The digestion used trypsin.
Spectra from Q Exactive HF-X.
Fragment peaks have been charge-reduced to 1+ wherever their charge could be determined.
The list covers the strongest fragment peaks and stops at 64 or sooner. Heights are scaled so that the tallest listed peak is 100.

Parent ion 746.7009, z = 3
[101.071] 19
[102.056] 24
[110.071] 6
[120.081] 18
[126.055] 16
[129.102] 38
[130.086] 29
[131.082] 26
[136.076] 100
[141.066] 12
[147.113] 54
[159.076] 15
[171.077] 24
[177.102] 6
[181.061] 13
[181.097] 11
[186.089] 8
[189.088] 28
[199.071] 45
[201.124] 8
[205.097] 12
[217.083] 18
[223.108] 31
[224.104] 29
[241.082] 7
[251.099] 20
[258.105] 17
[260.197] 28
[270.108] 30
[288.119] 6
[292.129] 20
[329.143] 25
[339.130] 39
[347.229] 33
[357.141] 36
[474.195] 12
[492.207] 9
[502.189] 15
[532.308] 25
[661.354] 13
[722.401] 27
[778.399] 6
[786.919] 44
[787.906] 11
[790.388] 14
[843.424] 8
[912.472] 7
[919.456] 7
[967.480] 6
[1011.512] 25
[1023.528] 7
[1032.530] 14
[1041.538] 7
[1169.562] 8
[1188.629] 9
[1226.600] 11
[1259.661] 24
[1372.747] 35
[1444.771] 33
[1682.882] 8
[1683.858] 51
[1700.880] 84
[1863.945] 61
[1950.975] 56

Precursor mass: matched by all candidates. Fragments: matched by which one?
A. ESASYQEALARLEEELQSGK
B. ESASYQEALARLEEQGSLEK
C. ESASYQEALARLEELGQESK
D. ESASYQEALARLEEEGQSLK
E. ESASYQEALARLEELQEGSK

The peptide is ESASYQEALARLEEEGQSLK (D). Number of matched b and y ions: 16 for A, 15 for B, 15 for C, 18 for D and 15 for E.

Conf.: 0.99
Explained peaks: 147.11 -> y1; 260.20 -> y2; 347.23 -> y3; 532.31 -> y5; 661.35 -> y6; 790.39 -> y7; 1032.53 -> y9; 1188.63 -> y10; 1259.66 -> y11; 1372.75 -> y12; 722.40 -> y13^2; 786.92 -> y14^2; 1700.88 -> y15; 1863.95 -> y16; 1950.98 -> y17; 1011.51 -> y18^2; 217.08 -> b2; 288.12 -> b3; 129.10 -> y1-18; 130.09 -> y1-17; 778.40 -> y14-17^2; 1682.88 -> y15-18; 1683.86 -> y15-17; 967.48 -> y17-17^2; 199.07 -> b2-18; 270.11 -> b3-18; 357.14 -> b4-18; 102.06 -> a1; 189.09 -> a2; 131.08 -> internal SA-28; 141.07 -> internal SA-18; 159.08 -> internal SA; 186.09 -> internal GQ; 201.12 -> internal SL; 292.13 -> internal YQ; 492.21 -> internal YQEA; 101.07 -> immonium Q; 136.08 -> immonium Y